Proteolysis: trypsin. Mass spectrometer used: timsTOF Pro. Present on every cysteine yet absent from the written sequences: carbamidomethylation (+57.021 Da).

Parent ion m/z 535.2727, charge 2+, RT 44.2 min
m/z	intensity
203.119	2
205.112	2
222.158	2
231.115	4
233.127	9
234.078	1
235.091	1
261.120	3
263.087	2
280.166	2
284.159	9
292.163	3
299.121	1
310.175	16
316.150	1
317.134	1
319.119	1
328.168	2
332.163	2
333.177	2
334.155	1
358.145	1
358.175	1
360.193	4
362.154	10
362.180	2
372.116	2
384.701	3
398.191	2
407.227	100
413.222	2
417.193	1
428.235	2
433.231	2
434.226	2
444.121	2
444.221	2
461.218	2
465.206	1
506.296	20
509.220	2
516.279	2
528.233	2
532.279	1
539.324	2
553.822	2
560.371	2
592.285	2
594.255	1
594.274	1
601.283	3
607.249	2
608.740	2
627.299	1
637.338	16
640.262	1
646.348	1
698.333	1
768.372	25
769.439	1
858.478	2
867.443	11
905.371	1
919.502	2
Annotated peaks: 407.227 y3, 768.372 y6, 506.296 y4, 310.175 y2, 637.338 y5, 867.443 y7, 362.154 internal-VMM, 233.127 internal-PY-CO, 284.159 b3-H2O, 360.193 internal-VPY, 231.115 internal-VM, 261.120 internal-PY, 292.163 y2-H2O, 263.087 internal-MM, 328.168 internal-MVP, 332.163 internal-TVM, 434.226 y7^2, 203.119 internal-VM-CO, 235.091 internal-MM-CO
Match: TTVMMVPYK (prob. 99%)
Molecular formula: C48H80N10O13S2; Calculated mass: 1068.5348 Da; Mass error: -3.7 ppm; Matched intensity: 76%; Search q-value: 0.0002; Observed mass: 1068.531 Da; Order not shown by the fragments: Y8-K9